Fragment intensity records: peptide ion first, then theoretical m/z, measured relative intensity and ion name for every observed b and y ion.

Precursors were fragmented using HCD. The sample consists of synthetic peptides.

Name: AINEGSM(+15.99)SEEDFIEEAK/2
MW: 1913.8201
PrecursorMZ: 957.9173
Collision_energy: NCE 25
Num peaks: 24
147.113 17 y1+
185.128 16 b2+
218.150 26 y2+
299.171 32 b3+
347.193 23 y3+
428.214 12 b4+
476.235 39 y4+
485.235 8 b5+
572.267 8 b6+
589.319 24 y5+
736.388 12 y6+
744.314 11 y13++
808.835 15 y14++
851.415 16 y7+
865.857 100 y15++
922.399 15 y16++
980.457 29 y8+
1109.500 23 y9+
1196.532 74 y10+
1343.567 26 y11+
1430.599 30 y12+
1487.621 86 y13+
1568.642 10 b14+
1616.663 20 y14+

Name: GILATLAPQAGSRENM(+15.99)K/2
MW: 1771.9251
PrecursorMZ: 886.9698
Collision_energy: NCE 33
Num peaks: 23
147.113 1 y1+
171.113 9 b2+
284.197 30 b3+
294.148 2 y2+
355.234 13 b4+
456.282 18 b5+
518.746 1 y9++
567.272 16 y10++
569.366 5 b6+
602.791 8 y11++
640.403 4 b7+
659.333 4 y12++
709.856 5 y13++
745.375 4 y14++
801.917 4 y15++
837.388 9 y7+
908.425 8 y8+
1036.484 5 y9+
1133.537 100 y10+
1204.574 34 y11+
1317.658 12 y12+
1418.706 11 y13+
1489.743 3 y14+

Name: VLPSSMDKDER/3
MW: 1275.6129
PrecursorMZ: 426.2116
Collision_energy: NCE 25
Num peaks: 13
175.119 4 y1+
213.160 13 b2+
304.162 20 y2+
419.188 2 y3+
440.695 4 y7++
484.211 10 y8++
532.737 100 y9++
547.283 3 y4+
589.280 3 y10++
662.310 2 y5+
793.351 2 y6+
880.383 4 y7+
967.415 5 y8+

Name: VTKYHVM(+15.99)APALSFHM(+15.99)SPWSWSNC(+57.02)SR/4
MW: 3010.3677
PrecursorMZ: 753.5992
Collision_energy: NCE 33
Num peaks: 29
175.119 16 y1+
201.123 31 b2+
262.151 9 y2+
364.708 8 b6++
422.182 13 y3+
438.226 19 b7++
473.744 18 b8++
533.610 8 b14+++
536.225 33 y4+
557.789 10 b10++
582.622 5 b15+++
590.254 12 y9++
611.632 9 b16+++
623.257 100 y5+
629.341 22 b5+
657.847 7 b12++
728.409 13 b6+
731.382 8 b13++
809.336 44 y6+
896.368 58 y7+
917.415 19 b23+++
937.758 8 y23+++
946.482 12 b8+
965.471 9 b17++
971.440 17 y24+++
1033.454 17 y17++
1082.447 13 y8+
1179.500 37 y9+
1266.532 21 y10+

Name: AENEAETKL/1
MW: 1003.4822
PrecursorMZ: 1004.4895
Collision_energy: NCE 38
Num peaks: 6
201.087 62 b2+
260.197 39 y2+
315.130 100 b3+
361.245 18 y3+
444.173 44 b4+
515.210 9 b5+

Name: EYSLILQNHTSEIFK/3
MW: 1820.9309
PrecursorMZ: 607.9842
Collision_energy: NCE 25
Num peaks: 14
147.113 4 y1+
293.113 5 b2+
294.181 2 y2+
407.265 2 y3+
488.248 6 y8++
552.278 14 y9++
600.306 5 b10++
608.820 100 y10++
665.362 82 y11++
721.904 22 y12++
724.388 2 y6+
765.420 57 y13++
861.446 3 y7+
975.489 6 y8+

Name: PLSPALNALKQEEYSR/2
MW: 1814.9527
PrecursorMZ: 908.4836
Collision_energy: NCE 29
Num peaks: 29
175.119 4 y1+
211.144 20 b2+
262.151 2 y2+
298.176 28 b3+
425.214 7 y3+
466.266 7 b5+
554.257 7 y4+
579.350 7 b6+
619.312 3 y10++
675.854 7 y11++
683.299 6 y5+
693.393 3 b7+
711.373 5 y12++
759.899 100 y13++
764.430 4 b8+
803.415 78 y14++
811.358 18 y6+
859.957 12 y15++
877.514 2 b9+
939.453 22 y7+
1052.537 18 y8+
1123.574 16 y9+
1237.617 31 y10+
1262.710 2 b12+
1350.701 10 y11+
1391.753 2 b13+
1421.738 5 y12+
1518.791 26 y13+
1605.823 11 y14+

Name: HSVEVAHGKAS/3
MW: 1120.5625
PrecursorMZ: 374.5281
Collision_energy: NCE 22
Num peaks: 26
106.050 38 y1+
177.087 10 y2+
225.098 30 b2+
227.108 3 b4++
250.135 100 y5++
276.642 4 b5++
285.653 31 y6++
305.182 7 y3+
312.161 3 b6++
324.167 14 b3+
335.188 28 y7++
362.203 68 y4+
380.690 31 b7++
399.709 12 y8++
409.201 8 b8++
449.243 37 y9++
453.209 77 b4+
473.249 33 b9++
492.759 98 y10++
499.262 89 y5+
508.767 57 b10++
552.278 72 b5+
570.299 30 y6+
623.315 51 b6+
669.368 10 y7+
798.410 13 y8+